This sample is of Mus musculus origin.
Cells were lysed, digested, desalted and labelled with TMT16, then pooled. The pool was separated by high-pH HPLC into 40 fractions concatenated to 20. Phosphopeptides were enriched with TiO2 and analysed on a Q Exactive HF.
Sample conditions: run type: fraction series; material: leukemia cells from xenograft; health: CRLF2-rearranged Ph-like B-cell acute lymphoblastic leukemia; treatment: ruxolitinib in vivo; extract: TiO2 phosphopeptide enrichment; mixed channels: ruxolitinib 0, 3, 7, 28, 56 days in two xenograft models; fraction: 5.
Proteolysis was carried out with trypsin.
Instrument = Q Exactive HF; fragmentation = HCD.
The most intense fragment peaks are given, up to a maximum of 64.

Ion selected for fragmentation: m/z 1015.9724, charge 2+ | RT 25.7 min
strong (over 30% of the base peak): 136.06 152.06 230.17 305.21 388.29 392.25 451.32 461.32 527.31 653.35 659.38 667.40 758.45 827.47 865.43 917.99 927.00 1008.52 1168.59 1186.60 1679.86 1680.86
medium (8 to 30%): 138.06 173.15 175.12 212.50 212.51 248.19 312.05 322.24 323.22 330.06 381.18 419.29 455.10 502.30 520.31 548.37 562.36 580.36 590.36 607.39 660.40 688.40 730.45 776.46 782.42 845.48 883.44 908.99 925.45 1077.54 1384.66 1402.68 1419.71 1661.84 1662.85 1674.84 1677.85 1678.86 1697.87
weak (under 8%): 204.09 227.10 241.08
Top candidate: [+304.2071]-RES[+79.9663]VS[+79.9663]PEDSEK[+304.2071] [firm]
Modifications: a TMTpro tag on the N-terminus, phosphorylation on S3, phosphorylation on S5 and a TMTpro tag on K11
Elemental formula: C66[13C]14H135N17[15N]4O35P2
Monoisotopic mass: 2029.9256 Da
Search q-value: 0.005
Observed mass: 2029.930 Da
Stretches of unproven order: S3-S5, P6-E7
Peak identities: 451.32 [y1]; 580.36 [y2]; 667.40 [y3]; 782.42 [y4]; 1008.52 [y6]; 461.32 [b1]; 590.36 [b2]; 1077.54 [y7-98]; 659.38 [b3-98]; 758.45 [b4-98]; 925.45 [b5-98]; 562.36 [a2]; 305.21 [tag ion]